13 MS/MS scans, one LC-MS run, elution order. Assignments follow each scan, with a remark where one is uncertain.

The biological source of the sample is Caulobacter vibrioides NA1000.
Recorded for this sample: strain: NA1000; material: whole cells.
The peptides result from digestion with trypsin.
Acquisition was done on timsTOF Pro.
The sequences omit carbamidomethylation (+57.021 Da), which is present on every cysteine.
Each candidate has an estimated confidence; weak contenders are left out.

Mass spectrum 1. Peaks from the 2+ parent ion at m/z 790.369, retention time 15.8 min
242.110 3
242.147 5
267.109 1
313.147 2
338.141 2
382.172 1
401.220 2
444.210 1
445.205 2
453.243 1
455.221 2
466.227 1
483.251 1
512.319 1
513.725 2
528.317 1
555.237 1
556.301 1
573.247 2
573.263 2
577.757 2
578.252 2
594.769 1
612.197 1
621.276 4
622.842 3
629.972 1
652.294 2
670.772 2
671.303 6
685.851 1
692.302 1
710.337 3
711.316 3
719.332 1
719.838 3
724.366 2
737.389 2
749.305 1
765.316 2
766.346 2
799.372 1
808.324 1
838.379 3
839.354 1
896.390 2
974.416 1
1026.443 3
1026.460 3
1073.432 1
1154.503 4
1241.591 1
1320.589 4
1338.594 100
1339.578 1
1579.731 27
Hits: {"AAVPSGASTGAHEAN(-17.03)EK": "medium"}
Fragment ions: y4 444.210 | y5 573.247 | y8 838.379 | y10 1026.443 | y10²⁺ 513.725 | y12 1154.503 | y12²⁺ 577.757 | y13²⁺ 621.276 | y14 1338.594 | y15²⁺ 719.332 | b3 242.147 | b6 483.251 | y5-H2O 555.237 | y6-H2O 692.302 | y14-H2O 1320.589 | y15-H2O²⁺ 710.337 | b9-H2O 724.366 | precursor 1579.731 | internal-HE 267.109 | y15²⁺ 13C 719.838

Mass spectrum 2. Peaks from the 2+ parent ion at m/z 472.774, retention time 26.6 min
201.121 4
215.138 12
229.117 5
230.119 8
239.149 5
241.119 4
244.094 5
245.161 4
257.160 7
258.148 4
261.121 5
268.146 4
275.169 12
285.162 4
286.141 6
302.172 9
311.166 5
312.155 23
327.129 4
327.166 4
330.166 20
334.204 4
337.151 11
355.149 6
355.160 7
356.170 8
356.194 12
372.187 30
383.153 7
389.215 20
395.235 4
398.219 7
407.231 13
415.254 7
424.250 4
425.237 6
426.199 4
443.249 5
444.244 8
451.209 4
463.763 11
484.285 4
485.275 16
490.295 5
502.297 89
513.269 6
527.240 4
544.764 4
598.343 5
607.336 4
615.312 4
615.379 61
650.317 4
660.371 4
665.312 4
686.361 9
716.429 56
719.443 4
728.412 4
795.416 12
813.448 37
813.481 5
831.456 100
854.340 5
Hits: {"IDTILNQK": "high"}
Fragment ions: y2 275.169 | y3 389.215 | y4 502.297 | y5 615.379 | y6 716.429 | y7 831.456 | b2 229.117 | b3 330.166 | b4 443.249 | y2-H2O 257.160 | y3-NH3 372.187 | y4-H2O 484.285 | y4-NH3 485.275 | y7-H2O 813.448 | b3-H2O 312.155 | b4-H2O 425.237 | a2 201.121 | a3 302.172 | a4 415.254 | precursor-H2O²⁺ 463.763 | internal-TI 215.138 | internal-LNQ 356.194

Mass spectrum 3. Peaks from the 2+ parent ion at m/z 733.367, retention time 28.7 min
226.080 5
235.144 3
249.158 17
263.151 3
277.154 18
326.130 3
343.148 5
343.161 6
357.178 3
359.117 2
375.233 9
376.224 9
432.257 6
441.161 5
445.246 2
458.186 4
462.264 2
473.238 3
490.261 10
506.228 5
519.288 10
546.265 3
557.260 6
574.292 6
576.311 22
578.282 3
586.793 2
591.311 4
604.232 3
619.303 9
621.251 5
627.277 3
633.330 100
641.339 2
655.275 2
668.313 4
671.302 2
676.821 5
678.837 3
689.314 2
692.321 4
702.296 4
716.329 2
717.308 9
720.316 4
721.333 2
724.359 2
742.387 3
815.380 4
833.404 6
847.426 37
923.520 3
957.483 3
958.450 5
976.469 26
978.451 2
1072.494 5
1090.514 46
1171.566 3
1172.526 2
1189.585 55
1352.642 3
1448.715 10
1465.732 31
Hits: {"IYVNEDVGGSGLSR": "high"}
Fragment ions: y3 375.233 | y4 432.257 | y5 519.288 | y6 576.311 | y7 633.330 | y9 847.426 | y10 976.469 | y11 1090.514 | y12 1189.585 | y13 1352.642 | y13²⁺ 676.821 | b2 277.154 | b3 376.224 | b4 490.261 | b5 619.303 | b7 833.404 | y10-H2O 958.450 | y11-H2O 1072.494 | y12-H2O 1171.566 | y13-NH3²⁺ 668.313 | b4-NH3 473.238 | b6-H2O 716.329 | b6-NH3 717.308 | a2 249.158 | a5 591.311 | precursor-H2O²⁺ 724.359 | precursor 1465.732 | internal-VNE 343.161 | internal-NED 359.117 | internal-VNED 458.186 | internal-YVNE 506.228

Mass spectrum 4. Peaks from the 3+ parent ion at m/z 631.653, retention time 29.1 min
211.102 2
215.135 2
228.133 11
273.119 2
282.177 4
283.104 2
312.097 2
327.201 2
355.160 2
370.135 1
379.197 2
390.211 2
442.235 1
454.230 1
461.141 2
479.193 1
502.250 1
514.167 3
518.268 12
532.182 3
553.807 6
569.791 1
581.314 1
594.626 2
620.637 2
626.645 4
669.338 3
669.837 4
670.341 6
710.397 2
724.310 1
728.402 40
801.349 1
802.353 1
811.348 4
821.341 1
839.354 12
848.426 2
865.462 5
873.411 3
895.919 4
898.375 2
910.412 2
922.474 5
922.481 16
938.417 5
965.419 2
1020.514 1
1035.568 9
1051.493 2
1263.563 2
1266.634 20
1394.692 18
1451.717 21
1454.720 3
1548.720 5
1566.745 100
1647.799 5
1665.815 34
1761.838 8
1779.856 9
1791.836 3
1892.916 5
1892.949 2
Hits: {"LNVN(+0.98)GGACALGHPIGASGAR": "fairly high"}
Fragment ions: y4 390.211 | y6 518.268 | y8 728.402 | y9 865.462 | y10 922.481 | y11 1035.568 | y12²⁺ 553.807 | y13 1266.634 | y14²⁺ 669.338 | y15 1394.692 | y16 1451.717 | y17 1566.745 | y18 1665.815 | y19 1779.856 | b2 228.133 | b3 327.201 | b4 442.235 | b18 1647.799 | y8-H2O 710.397 | y9-NH3 848.426 | y17-H2O 1548.720 | y19-H2O 1761.838 | precursor 1892.949 | internal-GASG 273.119 | y14²⁺ 13C 669.837 | y14²⁺ 13C2 670.341

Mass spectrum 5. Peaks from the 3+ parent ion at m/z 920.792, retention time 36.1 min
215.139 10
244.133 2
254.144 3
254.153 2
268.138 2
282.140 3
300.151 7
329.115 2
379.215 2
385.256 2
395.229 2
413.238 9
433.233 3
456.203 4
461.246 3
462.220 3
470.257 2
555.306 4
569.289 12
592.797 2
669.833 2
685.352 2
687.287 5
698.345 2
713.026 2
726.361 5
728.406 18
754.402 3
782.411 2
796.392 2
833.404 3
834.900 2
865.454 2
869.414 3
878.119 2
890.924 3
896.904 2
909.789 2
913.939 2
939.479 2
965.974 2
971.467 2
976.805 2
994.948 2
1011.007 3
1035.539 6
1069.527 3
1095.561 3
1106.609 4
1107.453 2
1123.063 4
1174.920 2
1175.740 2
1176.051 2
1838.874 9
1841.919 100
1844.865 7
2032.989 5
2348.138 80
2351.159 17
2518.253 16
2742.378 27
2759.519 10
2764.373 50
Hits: {"ELGIPDDKLNVN(+0.98)GGACALGHPIGASGAR": "fairly high"}
Fragment ions: y5 461.246 | y8 728.406 | y9 865.454 | y9²⁺ 433.233 | y12 1106.609 | y16²⁺ 726.361 | y18²⁺ 833.404 | y21²⁺ 1011.007 | y24 2348.138 | y26 2518.253 | b3 300.151 | b4 413.238 | b10 1095.561 | b18 1838.874 | b20 2032.989 | b3-H2O 282.140 | b4-H2O 395.229 | a2 215.139 | internal-PDDKL 569.289

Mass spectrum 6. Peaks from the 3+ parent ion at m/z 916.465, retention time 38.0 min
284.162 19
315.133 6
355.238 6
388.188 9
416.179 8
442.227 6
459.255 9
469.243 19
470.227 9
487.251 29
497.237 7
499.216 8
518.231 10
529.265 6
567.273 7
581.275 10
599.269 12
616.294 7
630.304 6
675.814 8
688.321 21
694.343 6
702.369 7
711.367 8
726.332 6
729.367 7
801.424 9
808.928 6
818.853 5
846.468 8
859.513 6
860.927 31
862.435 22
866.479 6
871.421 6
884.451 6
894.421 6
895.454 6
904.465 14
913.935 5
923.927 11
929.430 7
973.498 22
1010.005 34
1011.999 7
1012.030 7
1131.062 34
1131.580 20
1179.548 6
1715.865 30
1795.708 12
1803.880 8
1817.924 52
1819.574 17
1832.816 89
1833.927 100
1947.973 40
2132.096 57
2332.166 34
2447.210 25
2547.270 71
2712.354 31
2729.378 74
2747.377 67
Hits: {"VTTNAEIAQVGTISAN(+0.98)GDKEVGEMIAK": "fairly high"}
Fragment ions: y17²⁺ 860.927 | y19 1947.973 | y20²⁺ 1010.005 | y21 2132.096 | y22²⁺ 1131.062 | y23 2332.166 | y25 2547.270 | b5 487.251 | b6 616.294 | b7 729.367 | b3-H2O 284.162 | b5-H2O 469.243 | b5-NH3 470.227 | b6-NH3 599.269 | b7-H2O 711.367 | a5 459.255 | precursor 2747.377 | internal-TNAE 416.179 | internal-EIAQ 442.227

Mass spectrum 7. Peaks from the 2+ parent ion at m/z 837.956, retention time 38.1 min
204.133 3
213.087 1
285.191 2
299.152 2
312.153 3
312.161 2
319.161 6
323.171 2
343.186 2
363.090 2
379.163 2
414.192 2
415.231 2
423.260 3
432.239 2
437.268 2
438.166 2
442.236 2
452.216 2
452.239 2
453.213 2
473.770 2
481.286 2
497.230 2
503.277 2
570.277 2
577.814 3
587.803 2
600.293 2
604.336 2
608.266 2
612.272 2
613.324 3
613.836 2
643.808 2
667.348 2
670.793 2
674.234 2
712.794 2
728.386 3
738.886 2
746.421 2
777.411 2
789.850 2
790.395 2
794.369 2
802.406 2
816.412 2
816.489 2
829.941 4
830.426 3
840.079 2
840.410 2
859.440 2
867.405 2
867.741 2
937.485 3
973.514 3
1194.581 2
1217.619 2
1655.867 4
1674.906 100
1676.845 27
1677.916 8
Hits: {"KGVENSLMLVTALN(+0.98)GK": "very low"}
Fragment ions: y2 204.133 | y3 319.161 | y4 432.239 | y5 503.277 | y6 604.336 | y8 816.489 | b3 285.191 | b7 728.386 | b8 859.440 | b11-H2O²⁺ 577.814 | b12-H2O²⁺ 613.324 | b12-NH3²⁺ 613.836 | precursor 1674.906

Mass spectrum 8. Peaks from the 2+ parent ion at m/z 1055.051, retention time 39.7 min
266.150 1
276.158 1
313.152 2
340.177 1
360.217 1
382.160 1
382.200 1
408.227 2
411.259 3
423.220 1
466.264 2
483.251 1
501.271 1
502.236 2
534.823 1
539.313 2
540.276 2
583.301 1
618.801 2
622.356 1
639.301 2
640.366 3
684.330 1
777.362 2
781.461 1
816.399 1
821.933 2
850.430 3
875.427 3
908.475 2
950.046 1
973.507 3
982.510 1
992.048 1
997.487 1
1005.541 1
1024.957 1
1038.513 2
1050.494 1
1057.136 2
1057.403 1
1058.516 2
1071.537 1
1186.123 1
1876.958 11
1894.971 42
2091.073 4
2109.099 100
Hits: {"TIPVGATGPQAAGVIHTDFEK": "fairly high"}
Fragment ions: y2 276.158 | y3 423.220 | y5 639.301 | y19 1894.971 | b4 411.259 | b6 539.313 | b7 640.366 | y19-H2O 1876.958 | b7-H2O 622.356 | b19-H2O²⁺ 908.475 | precursor 2109.099

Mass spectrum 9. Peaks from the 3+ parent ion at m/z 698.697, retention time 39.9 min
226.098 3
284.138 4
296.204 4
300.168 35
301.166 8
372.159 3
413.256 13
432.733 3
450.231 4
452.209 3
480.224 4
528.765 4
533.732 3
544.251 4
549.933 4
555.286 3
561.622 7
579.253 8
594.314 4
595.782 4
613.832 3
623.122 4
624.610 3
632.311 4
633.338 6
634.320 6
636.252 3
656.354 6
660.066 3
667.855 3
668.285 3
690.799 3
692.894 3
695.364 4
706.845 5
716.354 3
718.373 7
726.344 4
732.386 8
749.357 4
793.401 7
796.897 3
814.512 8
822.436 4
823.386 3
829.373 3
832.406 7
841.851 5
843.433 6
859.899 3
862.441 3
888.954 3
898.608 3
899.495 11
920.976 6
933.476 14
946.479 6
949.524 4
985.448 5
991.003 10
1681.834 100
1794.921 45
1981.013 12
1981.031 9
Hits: {"LWLPGTDHAGIATQMVVER": "fairly high"}
Fragment ions: y5 633.338 | y7 862.441 | y8 933.476 | y12²⁺ 656.354 | y16 1681.834 | y17 1794.921 | y18 1981.013 | y18²⁺ 991.003 | b2 300.168 | b3 413.256 | b15²⁺ 796.897 | y16-H2O²⁺ 832.406 | y17-H2O²⁺ 888.954 | internal-PGTDHA 579.253

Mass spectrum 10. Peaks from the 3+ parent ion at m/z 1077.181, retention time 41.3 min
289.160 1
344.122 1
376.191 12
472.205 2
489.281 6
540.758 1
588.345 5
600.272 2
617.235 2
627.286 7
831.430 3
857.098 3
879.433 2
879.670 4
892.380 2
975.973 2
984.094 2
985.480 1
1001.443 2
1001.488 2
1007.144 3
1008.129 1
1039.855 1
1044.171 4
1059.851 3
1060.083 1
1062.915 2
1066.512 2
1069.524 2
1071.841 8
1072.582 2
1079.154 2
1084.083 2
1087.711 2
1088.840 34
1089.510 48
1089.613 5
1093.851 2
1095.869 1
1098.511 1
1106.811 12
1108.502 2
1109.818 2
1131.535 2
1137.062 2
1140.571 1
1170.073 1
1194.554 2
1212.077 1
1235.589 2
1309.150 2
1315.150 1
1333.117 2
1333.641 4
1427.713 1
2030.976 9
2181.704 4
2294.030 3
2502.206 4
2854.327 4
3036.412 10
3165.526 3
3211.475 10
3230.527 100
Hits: {"LNDHFPLVVWQ(+0.98)TGSGTQSNMNANEVISNR": "very low", "LNDHFPLVVWQTGSGTQSN(+0.98)MNANEVISNR": "very low", "LNDHFPLVVWQTGSGTQSNMN(+0.98)ANEVISNR": "very low", "LNDHFPLVVWQTGSGTQ(+0.98)SNMNANEVISNR": "very low"}
Same sequence; the site is what is uncertain.
Fragment ions under the best match: y2 289.160 | y3 376.191 | y4 489.281 | y5 588.345 | y7 831.430 | y21 2294.030 | b5 627.286 | b26 2854.327 | b11-NH3 1333.641 | b18-H2O²⁺ 975.973 | b20-H2O²⁺ 1098.511

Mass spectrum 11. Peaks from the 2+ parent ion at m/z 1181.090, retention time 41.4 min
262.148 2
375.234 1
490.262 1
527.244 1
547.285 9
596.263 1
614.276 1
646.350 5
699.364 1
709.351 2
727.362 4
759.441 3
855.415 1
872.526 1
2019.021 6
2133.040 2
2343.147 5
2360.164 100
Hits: {"LNDPSSIQGGFNSGN(+0.98)LLVGDISR": "low", "LNDPSSIQGGFN(+0.98)SGNLLVGDISR": "very low", "LNDPSSIQGGFNSGNLLVGDISR at M+1": "very low"}
Fragment ions under the best match: y2 262.148 | y3 375.234 | y4 490.262 | y5 547.285 | y6 646.350 | y7 759.441 | y8 872.526 | y20 2019.021 | b5 527.244 | b6 614.276 | b7 727.362 | b8 855.415 | b6-H2O 596.263 | b7-H2O 709.351 | a7 699.364

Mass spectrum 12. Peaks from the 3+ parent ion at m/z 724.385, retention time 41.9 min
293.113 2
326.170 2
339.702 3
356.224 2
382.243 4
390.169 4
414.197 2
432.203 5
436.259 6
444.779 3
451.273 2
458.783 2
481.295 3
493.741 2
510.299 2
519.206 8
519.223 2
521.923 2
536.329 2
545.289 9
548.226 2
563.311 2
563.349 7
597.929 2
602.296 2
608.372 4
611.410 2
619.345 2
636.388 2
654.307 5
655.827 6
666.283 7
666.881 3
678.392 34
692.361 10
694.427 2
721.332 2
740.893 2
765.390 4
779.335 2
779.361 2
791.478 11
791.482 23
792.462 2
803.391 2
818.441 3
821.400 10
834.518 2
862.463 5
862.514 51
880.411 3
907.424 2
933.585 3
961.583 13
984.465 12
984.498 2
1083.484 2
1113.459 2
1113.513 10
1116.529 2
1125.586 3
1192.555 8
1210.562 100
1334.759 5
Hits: unknown

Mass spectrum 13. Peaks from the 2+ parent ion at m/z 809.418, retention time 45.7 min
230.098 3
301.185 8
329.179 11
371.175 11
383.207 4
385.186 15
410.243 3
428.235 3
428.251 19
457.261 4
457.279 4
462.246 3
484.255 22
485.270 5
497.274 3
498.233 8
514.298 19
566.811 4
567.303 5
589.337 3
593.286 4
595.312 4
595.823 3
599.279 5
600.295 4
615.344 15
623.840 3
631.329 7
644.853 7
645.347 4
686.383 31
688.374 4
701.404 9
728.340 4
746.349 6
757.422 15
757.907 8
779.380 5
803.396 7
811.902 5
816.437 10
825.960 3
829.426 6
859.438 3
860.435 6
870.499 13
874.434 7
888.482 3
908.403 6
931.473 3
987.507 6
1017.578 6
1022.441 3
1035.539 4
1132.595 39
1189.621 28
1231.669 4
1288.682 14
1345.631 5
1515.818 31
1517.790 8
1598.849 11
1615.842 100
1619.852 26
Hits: {"PCIIFIDEIDAVGR": "low"}
Fragment ions: y8 874.434 | y9 987.507 | b3 371.175 | b4 484.255 | b5 631.329 | b7 859.438 | a2 230.098